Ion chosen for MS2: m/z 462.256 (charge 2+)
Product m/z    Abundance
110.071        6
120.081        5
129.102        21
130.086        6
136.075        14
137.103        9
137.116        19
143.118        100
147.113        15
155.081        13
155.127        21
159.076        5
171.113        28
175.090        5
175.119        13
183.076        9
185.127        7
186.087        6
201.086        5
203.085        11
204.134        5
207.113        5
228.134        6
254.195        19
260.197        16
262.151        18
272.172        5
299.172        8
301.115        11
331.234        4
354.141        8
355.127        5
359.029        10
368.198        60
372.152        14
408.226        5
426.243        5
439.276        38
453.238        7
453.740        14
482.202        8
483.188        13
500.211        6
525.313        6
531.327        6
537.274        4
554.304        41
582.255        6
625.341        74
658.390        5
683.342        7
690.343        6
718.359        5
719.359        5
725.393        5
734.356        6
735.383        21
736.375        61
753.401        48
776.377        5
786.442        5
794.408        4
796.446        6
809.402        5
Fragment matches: {"y1-18": 137.116, "a2": 143.118, "y1": 155.127, "b2": 171.113, "internal GQ": 186.087, "internal VQ": 228.134, "y2": 254.195, "b3": 299.172, "internal DGQ": 301.115, "y7-18^2": 368.198, "internal QADG": 372.152, "y4": 439.276, "precursor-17^2": 453.740, "y5-17": 537.274, "y5": 554.304, "y6": 625.341, "y7-18": 735.383, "y7-17": 736.375, "y7": 753.401}
Ranking:
1. AVQADGQVK(+8.01) (99%)
Mods: a heavy SILAC label on K9
Calculated monoisotopic mass: 922.4963 Da
Explained intensity: 63%
Protein match: Programmed cell death 6-interacting protein (PDCD6IP, Q8WUM4)
Position in protein: 502-510
Protein's organism: Homo sapiens
Stretches of unproven order: A1-V2, G6-Q7

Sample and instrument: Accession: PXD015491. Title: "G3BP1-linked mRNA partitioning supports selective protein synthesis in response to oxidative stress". Organism of origin: Homo sapiens. The sample was digested using trypsin. Spectra were acquired by HCD fragmentation; the instrument was Orbitrap Fusion Lumos.